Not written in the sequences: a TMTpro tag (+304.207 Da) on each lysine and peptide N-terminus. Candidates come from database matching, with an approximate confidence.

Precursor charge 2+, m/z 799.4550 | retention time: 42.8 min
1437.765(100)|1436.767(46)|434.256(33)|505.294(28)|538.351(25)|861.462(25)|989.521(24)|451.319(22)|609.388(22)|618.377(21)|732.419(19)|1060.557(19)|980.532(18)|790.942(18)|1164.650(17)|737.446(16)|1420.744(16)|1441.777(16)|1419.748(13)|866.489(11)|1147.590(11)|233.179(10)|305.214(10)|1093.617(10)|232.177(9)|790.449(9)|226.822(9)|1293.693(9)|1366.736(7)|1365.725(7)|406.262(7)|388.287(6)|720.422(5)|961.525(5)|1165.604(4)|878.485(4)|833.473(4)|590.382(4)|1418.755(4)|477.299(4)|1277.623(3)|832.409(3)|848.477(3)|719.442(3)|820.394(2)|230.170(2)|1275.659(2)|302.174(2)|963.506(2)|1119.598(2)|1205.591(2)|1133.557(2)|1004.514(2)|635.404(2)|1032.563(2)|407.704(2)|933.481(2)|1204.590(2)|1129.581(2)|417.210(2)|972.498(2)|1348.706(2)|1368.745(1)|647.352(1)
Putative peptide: EALNEQASK
Est. probability: 0.99
Runners-up: none
Mods: only the fixed ones; Error: -0.9 ppm; Matched intensity: 58%; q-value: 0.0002; Observed mass: 1596.895 Da; Order taken from the database: none
Annotation: 451.32 -> y1; 538.35 -> y2; 609.39 -> y3; 737.45 -> y4; 866.49 -> y5; 980.53 -> y6; 1093.62 -> y7; 1164.65 -> y8; 434.26 -> b1; 505.29 -> b2; 618.38 -> b3; 732.42 -> b4; 861.46 -> b5; 989.52 -> b6; 1060.56 -> b7; 1147.59 -> b8; 719.44 -> y4-H2O; 720.42 -> y4-NH3; 848.48 -> y5-H2O; 963.51 -> y6-NH3; 972.50 -> b6-NH3; 1129.58 -> b8-H2O; 406.26 -> a1; 477.30 -> a2; 590.38 -> a3; 833.47 -> a5; 961.53 -> a6; 1032.56 -> a7; 1119.60 -> a8; 790.45 -> p-H2O²⁺; 790.94 -> p-NH3²⁺; 305.21 -> cleaved tag

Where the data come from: Protein digestion was performed with trypsin. The mass spectrometer was Orbitrap Fusion Lumos.